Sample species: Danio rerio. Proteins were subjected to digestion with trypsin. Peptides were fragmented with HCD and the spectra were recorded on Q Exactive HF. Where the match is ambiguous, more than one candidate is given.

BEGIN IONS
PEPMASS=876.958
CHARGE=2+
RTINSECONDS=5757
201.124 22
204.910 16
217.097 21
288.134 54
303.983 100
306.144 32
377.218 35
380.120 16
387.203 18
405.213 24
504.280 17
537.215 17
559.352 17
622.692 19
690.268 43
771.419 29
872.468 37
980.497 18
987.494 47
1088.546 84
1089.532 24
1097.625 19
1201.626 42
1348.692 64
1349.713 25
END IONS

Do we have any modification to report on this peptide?
Nope.

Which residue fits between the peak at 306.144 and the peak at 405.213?
The two peaks differ by 99.069; this matches valine (V), residue mass 99.068.

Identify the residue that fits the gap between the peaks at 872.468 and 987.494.
With a residue mass of 115.027, aspartate (D) matches the gap of 115.026.

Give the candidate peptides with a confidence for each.
FSAVFLTDTPDDIALK
P(correct): 99%

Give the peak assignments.
b2-H2O+ (217.097) | b3-H2O+ (288.134) | b3+ (306.144) | a4+ (377.218) | b4-H2O+ (387.203) | b4+ (405.213) | y5+ (559.352) | y7+ (771.419) | y8+ (872.468) | y9+ (987.494) | y10+ (1088.546) | y11+ (1201.626) | y12+ (1348.692)

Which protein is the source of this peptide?
Tryptophan--tRNA ligase, mitochondrial isoform X1 (wars2, A0AC58GDY4), residues 284 to 299.